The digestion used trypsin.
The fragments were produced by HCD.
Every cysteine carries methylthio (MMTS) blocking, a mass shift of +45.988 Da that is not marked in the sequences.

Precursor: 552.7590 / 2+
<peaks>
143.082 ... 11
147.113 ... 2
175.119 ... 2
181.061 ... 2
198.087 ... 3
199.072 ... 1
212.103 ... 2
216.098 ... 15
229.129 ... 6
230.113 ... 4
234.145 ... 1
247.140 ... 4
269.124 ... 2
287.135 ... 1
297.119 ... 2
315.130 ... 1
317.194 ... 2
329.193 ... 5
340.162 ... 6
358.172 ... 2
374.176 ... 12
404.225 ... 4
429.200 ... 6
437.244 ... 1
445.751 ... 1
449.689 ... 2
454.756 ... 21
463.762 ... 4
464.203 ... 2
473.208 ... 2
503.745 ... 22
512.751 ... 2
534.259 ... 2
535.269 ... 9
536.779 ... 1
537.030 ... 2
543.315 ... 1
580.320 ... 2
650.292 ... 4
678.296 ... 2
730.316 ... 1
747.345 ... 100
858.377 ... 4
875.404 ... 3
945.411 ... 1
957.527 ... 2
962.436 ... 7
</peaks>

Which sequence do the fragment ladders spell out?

The precursor is at m/z 552.7590, its charge is 2+, and its neutral mass is 1103.503 Da.

Here is the y series, read from the C-terminus and starting from water plus a proton (19.018):
y1 175.119: +156.101 = R
y3 317.194: +142.075 = a mass that would fit A + A
y4 404.225: +87.031 = S
y5 535.269: +131.044 = M
y6 650.292: +115.023 = D
y7 747.345: +97.053 = P
y8 875.404: +128.059 = Q
y9 962.436: +87.032 = S
End of the y ladder to MH+: 142.07 = a mass that would fit A + A

b series, reading in from the N-terminus, initial value a proton (1.007):
b2 143.082: +142.075 = a mass that would fit A + A
b3 230.113: +87.031 = S
b4 358.172: +128.059 = Q

That gives [142.075]SQPDMS[142.075]R; these steps do not settle the rest.

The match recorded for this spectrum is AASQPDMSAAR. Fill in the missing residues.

142.075 Da is AA, whose residues add up to 142.074.
142.075 Da is AA, whose residues add up to 142.074.
Calculated mass 1103.503 Da; observed 1103.503 Da.

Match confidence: confident
Fragment annotation:
  175.119 y1
  317.194 y3
  404.225 y4
  535.269 y5
  650.292 y6
  747.345 y7
  374.176 y7(2+)
  875.404 y8
  962.436 y9
  143.082 b2
  230.113 b3
  358.172 b4
  229.129 y2-NH3
  730.316 y7-NH3
  858.377 y8-NH3
  429.200 y8-H2O(2+)
  945.411 y9-NH3
  473.208 y9-NH3(2+)
  212.103 b3-H2O
  340.162 b4-H2O
  198.087 internal-SQ-H2O
  216.098 internal-SQ
  269.124 internal-ASQ-H2O
  287.135 internal-ASQ